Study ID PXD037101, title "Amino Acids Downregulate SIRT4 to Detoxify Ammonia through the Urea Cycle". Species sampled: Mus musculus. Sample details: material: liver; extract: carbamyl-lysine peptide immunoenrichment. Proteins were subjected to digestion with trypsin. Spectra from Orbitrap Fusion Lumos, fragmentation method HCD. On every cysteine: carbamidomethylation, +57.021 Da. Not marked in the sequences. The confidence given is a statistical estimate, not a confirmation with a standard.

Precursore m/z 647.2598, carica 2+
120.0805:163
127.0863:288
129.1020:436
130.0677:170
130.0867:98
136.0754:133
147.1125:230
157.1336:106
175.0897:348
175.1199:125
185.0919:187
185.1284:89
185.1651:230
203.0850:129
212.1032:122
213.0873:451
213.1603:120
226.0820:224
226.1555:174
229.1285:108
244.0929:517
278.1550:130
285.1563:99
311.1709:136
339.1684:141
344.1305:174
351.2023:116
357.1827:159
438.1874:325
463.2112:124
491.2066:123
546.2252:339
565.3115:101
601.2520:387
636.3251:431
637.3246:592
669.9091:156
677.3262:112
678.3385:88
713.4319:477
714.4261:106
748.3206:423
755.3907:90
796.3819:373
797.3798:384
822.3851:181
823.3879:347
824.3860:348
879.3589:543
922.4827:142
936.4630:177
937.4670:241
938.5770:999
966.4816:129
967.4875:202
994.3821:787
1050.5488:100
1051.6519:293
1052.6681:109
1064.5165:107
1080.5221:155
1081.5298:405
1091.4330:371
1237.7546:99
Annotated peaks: {"147.11": "y1+ +K", "278.16": "y2+ +M", "438.19": "y3+ +C", "601.25": "y4+ +Y", "748.32": "y5+ +F", "879.36": "y6+ +M", "994.38": "y7+ +D", "1091.43": "y8+ +P", "546.23": "y8++", "203.09": "b2+ +MA", "129.10": "y1-H2O+", "130.09": "y1-NH3+", "175.09": "a2+", "344.13": "internal PDM", "120.08": "imm(F)", "136.08": "imm(Y)"}
Sequences that fit: {"MAPDMFYCMK": "confident"}
Cleavages seen: 8 of 9 | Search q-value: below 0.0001 | From protein: Alanine aminotransferase 2 (Gpt2, Q8BGT5) | Location: 459-468 | Taxon: Mus musculus | Precursor neutral mass: 1292.505 Da